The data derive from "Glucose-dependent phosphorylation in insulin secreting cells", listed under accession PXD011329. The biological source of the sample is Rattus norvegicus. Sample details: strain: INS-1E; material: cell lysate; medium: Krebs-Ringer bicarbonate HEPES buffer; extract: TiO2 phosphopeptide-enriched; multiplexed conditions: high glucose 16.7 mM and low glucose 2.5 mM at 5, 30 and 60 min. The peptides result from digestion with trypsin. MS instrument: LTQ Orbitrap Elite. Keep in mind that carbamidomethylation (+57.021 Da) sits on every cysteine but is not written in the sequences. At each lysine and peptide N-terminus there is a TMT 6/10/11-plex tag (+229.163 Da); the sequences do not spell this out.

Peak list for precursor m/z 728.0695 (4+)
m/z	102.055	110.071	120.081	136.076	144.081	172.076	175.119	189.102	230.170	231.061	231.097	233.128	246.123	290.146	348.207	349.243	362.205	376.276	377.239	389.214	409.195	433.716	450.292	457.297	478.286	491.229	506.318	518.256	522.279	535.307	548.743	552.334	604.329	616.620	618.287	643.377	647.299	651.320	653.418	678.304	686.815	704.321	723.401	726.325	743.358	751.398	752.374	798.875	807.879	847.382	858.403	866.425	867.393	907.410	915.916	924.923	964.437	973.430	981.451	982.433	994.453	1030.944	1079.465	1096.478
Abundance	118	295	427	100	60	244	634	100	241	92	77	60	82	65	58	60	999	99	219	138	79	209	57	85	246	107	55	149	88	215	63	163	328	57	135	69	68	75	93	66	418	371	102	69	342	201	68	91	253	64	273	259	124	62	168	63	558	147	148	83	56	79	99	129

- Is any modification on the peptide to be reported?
  Yes. What should be reported: phosphorylation on S4.

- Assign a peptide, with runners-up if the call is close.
  FTGS(ph)FDDDTELHRDPYGEEVDR
Conf.: 0.99

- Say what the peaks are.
  175.119 [y1], 290.146 [y2], 389.214 [y3], 518.256 [y4], 647.299 [y5], 704.321 [y6], 964.437 [y8], 1079.465 [y9], 618.287 [y10++], 686.815 [y11++], 743.358 [y12++], 807.879 [y13++], 858.403 [y14++], 1030.944 [y17++], 377.239 [b1], 478.286 [b2], 535.307 [b3], 678.304 [y11-NH3++], 798.875 [y13-H2O++], 907.410 [y15-NH3++], 604.329 [b4-H3PO4], 751.398 [b5-H3PO4], 866.425 [b6-H3PO4], 981.451 [b7-H3PO4], 1096.478 [b8-H3PO4], 349.243 [a1], 450.292 [a2], 231.061 [int(DD)], 231.097 [int(TE)], 409.195 [int(HRD)], 522.279 [int(LHRD)], 102.055 [imm. E], 110.071 [imm. H], 120.081 [imm. F], 136.076 [imm. Y], 230.170 [intact tag]

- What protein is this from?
  Protein transport protein sec16 (Sec16a, A0A8I5ZTA3), residues 1327 to 1348 (not unique: other genes encoding it, 1).

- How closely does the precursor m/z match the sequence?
  The calculated value is m/z 728.0671, and the resulting error is +3.3 ppm.

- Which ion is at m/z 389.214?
  m/z 389.214 is y3: the last 3 residues (VDR), charge 1+.

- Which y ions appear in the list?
  y1, y2, y3, y4, y5, y6, y8, y9, y10, y11, y12, y13, y14 and y17.